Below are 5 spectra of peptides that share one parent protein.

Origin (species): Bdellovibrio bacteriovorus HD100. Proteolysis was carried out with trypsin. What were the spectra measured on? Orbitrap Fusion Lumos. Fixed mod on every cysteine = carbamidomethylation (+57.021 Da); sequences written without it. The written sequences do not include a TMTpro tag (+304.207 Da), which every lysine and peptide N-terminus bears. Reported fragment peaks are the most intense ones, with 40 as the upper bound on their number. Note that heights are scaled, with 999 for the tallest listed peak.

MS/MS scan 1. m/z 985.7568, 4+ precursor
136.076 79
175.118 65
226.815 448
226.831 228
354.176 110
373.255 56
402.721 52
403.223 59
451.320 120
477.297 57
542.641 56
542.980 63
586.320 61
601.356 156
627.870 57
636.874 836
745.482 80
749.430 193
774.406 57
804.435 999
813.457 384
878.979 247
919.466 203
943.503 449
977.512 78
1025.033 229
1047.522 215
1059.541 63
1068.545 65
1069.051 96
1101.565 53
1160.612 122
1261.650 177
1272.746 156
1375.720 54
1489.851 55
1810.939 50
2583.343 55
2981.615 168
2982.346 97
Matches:
#1 SKEFTAPQQMEYSTTGGNLTLQDPGNYVVR, probability 99%
Ions assigned: 136.076 (Y immonium), 175.118 (y1), 354.176 (internal PQQ), 373.255 (y3), 402.721 (y7++), 477.297 (b3++), 601.356 (b5++), 627.870 (b6-H2O++), 636.874 (b6++), 749.430 (b8++), 804.435 (y7), 813.457 (b9++), 878.979 (b10++), 919.466 (y8), 943.503 (b11++), 1025.033 (b12++), 1047.522 (y9), 1059.541 (b13-H2O++), 1068.545 (b13++), 1069.051 (b13++ 13C), 1160.612 (y10), 1261.650 (y11), 1272.746 (b6)

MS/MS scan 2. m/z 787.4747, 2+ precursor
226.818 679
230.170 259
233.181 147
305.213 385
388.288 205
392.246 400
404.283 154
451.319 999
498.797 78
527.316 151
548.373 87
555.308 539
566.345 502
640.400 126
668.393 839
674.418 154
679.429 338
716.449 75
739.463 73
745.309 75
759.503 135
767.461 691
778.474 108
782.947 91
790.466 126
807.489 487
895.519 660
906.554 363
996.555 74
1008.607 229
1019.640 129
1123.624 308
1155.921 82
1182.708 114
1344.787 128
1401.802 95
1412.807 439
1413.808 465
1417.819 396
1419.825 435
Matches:
#1 SYLVQIDK, probability 99%
Ions assigned: 305.213 (whole tag), 392.246 (b1), 451.319 (y1), 527.316 (a2), 555.308 (b2), 566.345 (y2), 640.400 (a3), 668.393 (b3), 679.429 (y3), 739.463 (a4), 767.461 (b4), 778.474 (prec-H2O++), 790.466 (y4-NH3), 807.489 (y4), 895.519 (b5), 906.554 (y5), 1008.607 (b6), 1019.640 (y6), 1123.624 (b7), 1182.708 (y7)

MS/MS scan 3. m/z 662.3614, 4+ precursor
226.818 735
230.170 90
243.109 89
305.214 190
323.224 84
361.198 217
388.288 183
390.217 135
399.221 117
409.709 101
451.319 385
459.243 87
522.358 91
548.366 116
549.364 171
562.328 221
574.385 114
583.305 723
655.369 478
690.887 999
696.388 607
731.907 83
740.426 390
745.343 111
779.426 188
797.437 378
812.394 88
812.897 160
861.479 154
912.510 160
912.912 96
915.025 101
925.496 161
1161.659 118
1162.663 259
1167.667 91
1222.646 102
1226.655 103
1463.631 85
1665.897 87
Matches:
#1 YDITQNQVAWSQFRPGK, probability 99%
Ions assigned: 243.109 (internal QN), 305.214 (whole tag), 451.319 (y1), 562.328 (y7++), 583.305 (b2), 655.369 (y8++), 690.887 (y9++), 696.388 (b3), 731.907 (y10-NH3++), 740.426 (y10++), 779.426 (b4-H2O), 797.437 (b4), 861.479 (y12++), 925.496 (b5)

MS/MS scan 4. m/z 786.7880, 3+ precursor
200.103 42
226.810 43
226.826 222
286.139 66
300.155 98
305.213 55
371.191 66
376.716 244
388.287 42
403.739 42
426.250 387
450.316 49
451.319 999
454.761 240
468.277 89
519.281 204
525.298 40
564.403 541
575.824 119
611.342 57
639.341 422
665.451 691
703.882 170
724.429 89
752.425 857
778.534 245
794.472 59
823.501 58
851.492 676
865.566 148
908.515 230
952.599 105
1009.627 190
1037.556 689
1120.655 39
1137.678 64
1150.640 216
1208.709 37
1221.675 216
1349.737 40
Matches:
#1 YGNLVGELAQGSSLTIK, probability 99%
Ions assigned: 200.103 (internal AQ), 286.139 (internal VGE), 300.155 (internal GEL), 305.213 (whole tag), 371.191 (internal GELA), 451.319 (y1), 468.277 (b1), 525.298 (b2), 564.403 (y2), 611.342 (a3), 639.341 (b3), 665.451 (y3), 724.429 (a4), 752.425 (b4), 778.534 (y4), 823.501 (a5), 851.492 (b5), 865.566 (y5), 908.515 (b6), 952.599 (y6), 1009.627 (y7), 1037.556 (b7), 1120.655 (y8-NH3), 1137.678 (y8), 1150.640 (b8), 1208.709 (y9), 1221.675 (b9), 1349.737 (b10)

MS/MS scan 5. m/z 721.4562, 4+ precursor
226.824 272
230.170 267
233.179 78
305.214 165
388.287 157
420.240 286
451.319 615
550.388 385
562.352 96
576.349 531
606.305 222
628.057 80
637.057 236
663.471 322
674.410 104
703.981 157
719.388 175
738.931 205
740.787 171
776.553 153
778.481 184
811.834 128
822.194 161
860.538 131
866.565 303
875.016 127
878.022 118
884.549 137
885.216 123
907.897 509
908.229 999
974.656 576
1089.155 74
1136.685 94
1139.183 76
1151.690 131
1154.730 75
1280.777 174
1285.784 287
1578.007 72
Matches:
#1 DGEIKPVEKPTLLVK, probability 99%
Ions assigned: 305.214 (whole tag), 420.240 (b1), 451.319 (y1), 550.388 (y2), 562.352 (internal EK), 576.349 (b5++), 606.305 (b3), 637.057 (b9+++), 663.471 (y3), 674.410 (b7++), 703.981 (y7++), 719.388 (b4), 738.931 (b8++), 740.787 (b12+++), 776.553 (y4), 778.481 (b13+++), 866.565 (y10++), 974.656 (y6), 1151.690 (b5)

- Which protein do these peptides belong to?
  FecR protein domain-containing protein (Bd2405, Q6MKI5).

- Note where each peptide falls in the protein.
  YGNLVGELAQGSSLTIK (120-136), DGEIKPVEKPTLLVK (200-214), YDITQNQVAWSQFRPGK (472-488), SYLVQIDK (550-557), SKEFTAPQQMEYSTTGGNLTLQDPGNYVVR (558-587).

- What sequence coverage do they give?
  Coverage 12% (87/722 residues).